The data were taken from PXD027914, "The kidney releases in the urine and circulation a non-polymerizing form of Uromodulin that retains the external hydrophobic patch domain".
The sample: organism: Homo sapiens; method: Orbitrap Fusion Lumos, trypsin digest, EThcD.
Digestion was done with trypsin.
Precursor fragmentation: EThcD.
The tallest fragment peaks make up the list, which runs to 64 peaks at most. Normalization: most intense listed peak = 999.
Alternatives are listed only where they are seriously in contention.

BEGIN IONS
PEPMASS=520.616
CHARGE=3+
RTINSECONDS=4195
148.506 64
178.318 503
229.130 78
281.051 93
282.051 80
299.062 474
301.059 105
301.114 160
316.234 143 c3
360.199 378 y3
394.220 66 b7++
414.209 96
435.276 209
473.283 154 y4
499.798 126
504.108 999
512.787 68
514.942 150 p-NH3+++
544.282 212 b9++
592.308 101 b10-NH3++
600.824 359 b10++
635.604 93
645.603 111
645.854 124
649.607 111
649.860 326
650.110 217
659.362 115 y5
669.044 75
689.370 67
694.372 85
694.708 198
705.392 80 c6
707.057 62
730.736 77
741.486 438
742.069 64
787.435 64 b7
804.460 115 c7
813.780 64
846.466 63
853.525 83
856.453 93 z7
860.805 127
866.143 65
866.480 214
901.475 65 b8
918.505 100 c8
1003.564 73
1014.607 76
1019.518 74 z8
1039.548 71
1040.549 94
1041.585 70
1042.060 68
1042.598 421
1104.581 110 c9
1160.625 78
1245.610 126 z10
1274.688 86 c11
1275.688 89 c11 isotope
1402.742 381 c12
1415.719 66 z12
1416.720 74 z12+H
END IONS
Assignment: KAVEPYVNWLGQR
Posterior probability: 0.99
Modifications: none | Elemental formula: C72H110N20O19 | Calculated mass: 1558.8256 Da | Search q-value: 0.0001 | Order not shown by the fragments: A2-V3, E4-P5